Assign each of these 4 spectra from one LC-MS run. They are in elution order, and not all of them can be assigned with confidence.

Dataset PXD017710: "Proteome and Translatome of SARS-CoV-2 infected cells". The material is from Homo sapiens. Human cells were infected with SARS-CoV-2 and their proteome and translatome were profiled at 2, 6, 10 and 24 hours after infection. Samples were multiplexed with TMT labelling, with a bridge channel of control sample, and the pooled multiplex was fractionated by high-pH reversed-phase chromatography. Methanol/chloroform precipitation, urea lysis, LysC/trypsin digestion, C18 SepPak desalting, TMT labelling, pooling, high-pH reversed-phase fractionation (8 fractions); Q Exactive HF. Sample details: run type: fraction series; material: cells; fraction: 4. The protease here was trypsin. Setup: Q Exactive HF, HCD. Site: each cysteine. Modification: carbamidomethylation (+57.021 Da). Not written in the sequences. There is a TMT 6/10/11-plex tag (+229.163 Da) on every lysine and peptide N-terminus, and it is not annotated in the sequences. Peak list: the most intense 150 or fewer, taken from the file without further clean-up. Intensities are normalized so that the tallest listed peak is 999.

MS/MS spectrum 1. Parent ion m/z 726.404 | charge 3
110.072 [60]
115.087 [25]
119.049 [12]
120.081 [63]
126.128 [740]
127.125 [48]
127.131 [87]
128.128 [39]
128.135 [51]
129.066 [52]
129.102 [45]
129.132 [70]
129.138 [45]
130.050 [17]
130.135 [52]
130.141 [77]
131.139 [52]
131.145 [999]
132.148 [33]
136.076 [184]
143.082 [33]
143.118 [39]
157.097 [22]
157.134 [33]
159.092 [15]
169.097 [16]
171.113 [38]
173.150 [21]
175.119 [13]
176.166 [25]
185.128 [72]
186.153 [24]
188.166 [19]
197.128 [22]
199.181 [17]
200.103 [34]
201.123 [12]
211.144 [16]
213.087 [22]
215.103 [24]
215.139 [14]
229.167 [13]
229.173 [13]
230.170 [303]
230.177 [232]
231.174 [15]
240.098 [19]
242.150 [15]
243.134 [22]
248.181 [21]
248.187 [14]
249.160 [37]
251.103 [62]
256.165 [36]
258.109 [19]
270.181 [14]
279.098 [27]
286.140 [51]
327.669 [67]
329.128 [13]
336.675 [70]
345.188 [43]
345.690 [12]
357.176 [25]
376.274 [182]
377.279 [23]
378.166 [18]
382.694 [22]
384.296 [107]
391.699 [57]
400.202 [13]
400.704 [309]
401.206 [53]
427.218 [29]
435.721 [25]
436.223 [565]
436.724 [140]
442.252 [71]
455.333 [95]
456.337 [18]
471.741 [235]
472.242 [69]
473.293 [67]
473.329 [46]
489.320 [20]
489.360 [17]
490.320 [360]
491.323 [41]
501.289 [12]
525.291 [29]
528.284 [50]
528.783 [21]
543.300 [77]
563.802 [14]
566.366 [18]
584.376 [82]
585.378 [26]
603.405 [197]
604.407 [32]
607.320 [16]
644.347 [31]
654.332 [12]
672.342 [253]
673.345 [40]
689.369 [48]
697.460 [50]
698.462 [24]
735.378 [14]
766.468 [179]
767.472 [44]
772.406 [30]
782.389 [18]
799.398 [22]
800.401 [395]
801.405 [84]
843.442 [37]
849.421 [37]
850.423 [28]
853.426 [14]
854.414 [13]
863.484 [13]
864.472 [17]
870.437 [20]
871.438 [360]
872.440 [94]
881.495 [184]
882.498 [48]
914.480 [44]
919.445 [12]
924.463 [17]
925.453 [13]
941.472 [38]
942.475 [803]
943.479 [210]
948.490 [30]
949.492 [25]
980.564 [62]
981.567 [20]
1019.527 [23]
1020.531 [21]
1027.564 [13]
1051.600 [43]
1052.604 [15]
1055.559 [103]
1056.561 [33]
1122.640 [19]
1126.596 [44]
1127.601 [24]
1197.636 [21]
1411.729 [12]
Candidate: PDTEQAALAAVDYINK
Estimated confidence: firm
Close rivals: none found
Mods: only the fixed ones | Intensity explained: 69% | Taxon: Bos taurus | Order taken from the database: P1-D2
Fragment assignments:
115.087 int(AA-CO)
126.128 reporter ion
127.125 reporter ion
127.131 reporter ion
128.128 reporter ion
128.135 reporter ion
129.132 reporter ion
129.138 reporter ion
130.135 reporter ion
130.141 reporter ion
131.139 reporter ion
131.145 reporter ion
132.148 reporter ion isotope
136.076 Imm-Y
143.082 int(AA)
143.118 int(AV-CO)
157.134 int(AL-CO)
171.113 int(AV)
185.128 int(AL)
200.103 int(QA)
215.103 int(VD)
230.170 whole tag
231.174 whole tag isotope
240.098 int(EQ-H2O)
242.150 int(AAV)
251.103 int(DY-CO)
256.165 int(AAL)
258.109 int(EQ)
279.098 int(DY)
286.140 int(AVD)
357.176 int(AAVD)
376.274 y1
377.279 y1 isotope
378.166 int(VDY)
442.252 b2
473.293 y2-NH3
490.320 y2
491.323 y2 isotope
525.291 b3-H2O
543.300 b3
603.405 y3
604.407 y3 isotope
644.347 a4
654.332 b4-H2O
672.342 b4
673.345 b4 isotope
766.468 y4
767.472 y4 isotope
772.406 a5
782.389 b5-H2O
800.401 b5
801.405 b5 isotope
843.442 a6
853.426 b6-H2O
854.414 b6-NH3
863.484 y5-H2O
864.472 y5-NH3
871.438 b6
872.440 b6 isotope
881.495 y5
882.498 y5 isotope
914.480 a7
924.463 b7-H2O
925.453 b7-NH3
942.475 b7
943.479 b7 isotope
980.564 y6
981.567 y6 isotope
1027.564 a8
1051.600 y7
1052.604 y7 isotope
1055.559 b8
1056.561 b8 isotope
1122.640 y8
1126.596 b9
1127.601 b9 isotope
1197.636 b10
1411.729 b12

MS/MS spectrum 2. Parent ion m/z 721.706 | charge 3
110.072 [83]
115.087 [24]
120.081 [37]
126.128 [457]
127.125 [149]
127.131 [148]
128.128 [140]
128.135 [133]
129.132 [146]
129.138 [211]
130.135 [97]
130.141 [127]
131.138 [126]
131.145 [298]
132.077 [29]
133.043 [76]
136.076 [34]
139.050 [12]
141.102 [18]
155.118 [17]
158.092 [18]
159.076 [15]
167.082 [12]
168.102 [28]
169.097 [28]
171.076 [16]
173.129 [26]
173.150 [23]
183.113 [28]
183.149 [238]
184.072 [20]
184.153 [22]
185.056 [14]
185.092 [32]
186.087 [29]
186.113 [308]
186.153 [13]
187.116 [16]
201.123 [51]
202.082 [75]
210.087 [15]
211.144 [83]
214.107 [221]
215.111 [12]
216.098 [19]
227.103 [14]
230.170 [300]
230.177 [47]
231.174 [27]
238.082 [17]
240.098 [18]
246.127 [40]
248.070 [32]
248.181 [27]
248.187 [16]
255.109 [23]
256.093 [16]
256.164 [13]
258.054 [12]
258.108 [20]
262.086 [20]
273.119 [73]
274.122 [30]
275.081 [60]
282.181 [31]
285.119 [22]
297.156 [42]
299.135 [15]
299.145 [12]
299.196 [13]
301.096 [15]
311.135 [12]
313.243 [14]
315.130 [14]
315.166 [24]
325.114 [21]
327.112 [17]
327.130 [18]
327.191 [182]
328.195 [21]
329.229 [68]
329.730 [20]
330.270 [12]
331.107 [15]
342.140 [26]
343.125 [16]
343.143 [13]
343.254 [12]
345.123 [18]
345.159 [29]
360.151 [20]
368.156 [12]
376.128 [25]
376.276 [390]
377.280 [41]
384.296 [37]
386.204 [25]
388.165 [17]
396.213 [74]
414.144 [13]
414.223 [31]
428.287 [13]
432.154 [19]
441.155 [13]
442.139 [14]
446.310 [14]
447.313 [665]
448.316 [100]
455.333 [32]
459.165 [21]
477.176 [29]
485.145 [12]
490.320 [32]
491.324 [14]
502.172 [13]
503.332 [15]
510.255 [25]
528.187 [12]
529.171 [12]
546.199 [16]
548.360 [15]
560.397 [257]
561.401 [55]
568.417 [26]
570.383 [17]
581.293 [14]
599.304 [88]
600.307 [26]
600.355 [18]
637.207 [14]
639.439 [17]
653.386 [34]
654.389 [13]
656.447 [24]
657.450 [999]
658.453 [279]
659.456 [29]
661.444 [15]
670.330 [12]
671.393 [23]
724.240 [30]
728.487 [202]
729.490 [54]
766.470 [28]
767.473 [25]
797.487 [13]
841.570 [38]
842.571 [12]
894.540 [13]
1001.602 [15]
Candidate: unknown

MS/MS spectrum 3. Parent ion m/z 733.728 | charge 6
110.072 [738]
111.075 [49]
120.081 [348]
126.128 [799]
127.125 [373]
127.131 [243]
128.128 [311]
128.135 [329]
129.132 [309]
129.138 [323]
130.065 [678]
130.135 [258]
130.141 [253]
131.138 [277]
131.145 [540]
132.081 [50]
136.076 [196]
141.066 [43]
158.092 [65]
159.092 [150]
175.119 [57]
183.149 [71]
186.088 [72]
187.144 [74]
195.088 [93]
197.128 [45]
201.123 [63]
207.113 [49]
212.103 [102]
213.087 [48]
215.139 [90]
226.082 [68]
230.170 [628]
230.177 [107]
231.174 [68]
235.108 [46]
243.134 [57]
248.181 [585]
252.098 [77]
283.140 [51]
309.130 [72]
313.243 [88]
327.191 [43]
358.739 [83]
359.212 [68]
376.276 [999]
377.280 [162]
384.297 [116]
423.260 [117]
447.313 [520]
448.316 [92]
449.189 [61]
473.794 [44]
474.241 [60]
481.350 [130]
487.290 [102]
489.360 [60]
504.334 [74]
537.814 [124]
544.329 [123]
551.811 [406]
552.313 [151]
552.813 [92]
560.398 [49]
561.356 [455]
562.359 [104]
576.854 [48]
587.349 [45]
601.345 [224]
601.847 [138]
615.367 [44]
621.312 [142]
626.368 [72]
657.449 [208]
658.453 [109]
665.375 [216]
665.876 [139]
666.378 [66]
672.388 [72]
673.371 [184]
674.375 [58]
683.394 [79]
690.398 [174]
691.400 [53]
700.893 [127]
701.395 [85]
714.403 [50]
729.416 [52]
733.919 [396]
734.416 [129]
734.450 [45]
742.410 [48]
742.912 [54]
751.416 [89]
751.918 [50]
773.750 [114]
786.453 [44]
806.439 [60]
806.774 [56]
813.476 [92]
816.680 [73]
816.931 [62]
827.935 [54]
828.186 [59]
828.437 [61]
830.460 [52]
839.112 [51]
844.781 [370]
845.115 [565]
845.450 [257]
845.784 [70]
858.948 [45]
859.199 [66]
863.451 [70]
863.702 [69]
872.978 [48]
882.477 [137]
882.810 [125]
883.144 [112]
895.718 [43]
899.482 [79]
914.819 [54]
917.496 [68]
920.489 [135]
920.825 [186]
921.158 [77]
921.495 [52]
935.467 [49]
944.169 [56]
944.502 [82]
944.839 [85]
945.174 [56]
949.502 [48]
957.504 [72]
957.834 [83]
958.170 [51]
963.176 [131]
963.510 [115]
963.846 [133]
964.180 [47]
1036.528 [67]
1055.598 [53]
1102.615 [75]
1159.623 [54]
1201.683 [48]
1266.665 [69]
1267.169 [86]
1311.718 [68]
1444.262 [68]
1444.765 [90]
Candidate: KEEQEVQATLESEEVDLNAGLHGNWTLENAKAR isolated at M+1
Estimated confidence: fair
Close rivals: none found
Fragment assignments:
110.072 Imm-H
111.075 Imm-H isotope
126.128 reporter ion
127.125 reporter ion
127.131 reporter ion
128.128 reporter ion
128.135 reporter ion
129.132 reporter ion
129.138 reporter ion
130.135 reporter ion
130.141 reporter ion
131.138 reporter ion
131.145 reporter ion
158.092 y1-NH3
159.092 Imm-W
175.119 y1
230.170 whole tag
231.174 whole tag isotope
309.130 int(HGN)
358.739 b2 2+
423.260 b3 2+
487.290 b4 2+
551.811 b5 2+
552.313 b5 2+ isotope
552.813 b5 2+ 2nd isotope
601.345 b6 2+
601.847 b6 2+ isotope
665.375 b7 2+
665.876 b7 2+ isotope
666.378 b7 2+ 2nd isotope
672.388 int(ENAK)
700.893 b8 2+
701.395 b8 2+ isotope
742.410 b9-H2O 2+
742.912 b9-H2O 2+ isotope
751.416 b9 2+
751.918 b9 2+ isotope
1036.528 b14-NH3 2+
1102.615 b5
1201.683 b6

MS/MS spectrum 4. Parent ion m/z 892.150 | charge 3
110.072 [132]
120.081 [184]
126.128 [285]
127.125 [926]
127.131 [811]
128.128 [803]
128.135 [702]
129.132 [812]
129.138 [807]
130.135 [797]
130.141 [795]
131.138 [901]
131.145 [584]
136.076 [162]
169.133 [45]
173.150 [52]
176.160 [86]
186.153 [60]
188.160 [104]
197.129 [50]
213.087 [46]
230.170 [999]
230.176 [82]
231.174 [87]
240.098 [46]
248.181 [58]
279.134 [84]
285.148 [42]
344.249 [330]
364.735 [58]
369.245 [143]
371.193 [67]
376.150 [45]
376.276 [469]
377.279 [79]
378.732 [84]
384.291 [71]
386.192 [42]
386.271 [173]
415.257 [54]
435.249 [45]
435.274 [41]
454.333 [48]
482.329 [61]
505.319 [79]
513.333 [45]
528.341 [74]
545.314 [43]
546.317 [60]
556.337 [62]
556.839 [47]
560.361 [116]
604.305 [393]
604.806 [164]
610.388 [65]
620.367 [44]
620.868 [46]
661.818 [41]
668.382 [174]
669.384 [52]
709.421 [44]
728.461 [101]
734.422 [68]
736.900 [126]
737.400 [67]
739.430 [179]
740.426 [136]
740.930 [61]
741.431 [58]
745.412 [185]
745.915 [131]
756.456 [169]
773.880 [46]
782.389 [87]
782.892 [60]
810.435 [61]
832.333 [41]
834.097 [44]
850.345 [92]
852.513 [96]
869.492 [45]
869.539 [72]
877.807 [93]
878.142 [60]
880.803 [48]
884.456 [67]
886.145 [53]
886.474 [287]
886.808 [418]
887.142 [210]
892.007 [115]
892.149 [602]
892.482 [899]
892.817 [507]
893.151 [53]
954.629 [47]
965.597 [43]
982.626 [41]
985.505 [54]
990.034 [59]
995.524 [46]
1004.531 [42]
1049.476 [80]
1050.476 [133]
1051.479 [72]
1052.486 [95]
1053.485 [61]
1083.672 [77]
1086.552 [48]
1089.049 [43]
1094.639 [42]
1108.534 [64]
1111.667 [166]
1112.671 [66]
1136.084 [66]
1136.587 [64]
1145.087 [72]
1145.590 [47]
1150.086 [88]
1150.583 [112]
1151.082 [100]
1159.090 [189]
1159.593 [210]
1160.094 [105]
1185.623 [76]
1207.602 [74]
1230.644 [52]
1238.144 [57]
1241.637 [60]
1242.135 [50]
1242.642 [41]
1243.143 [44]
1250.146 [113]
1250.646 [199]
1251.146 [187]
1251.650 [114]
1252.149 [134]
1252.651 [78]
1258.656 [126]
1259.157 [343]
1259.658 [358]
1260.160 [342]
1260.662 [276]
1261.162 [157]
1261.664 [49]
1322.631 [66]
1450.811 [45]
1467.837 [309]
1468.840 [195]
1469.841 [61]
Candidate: none found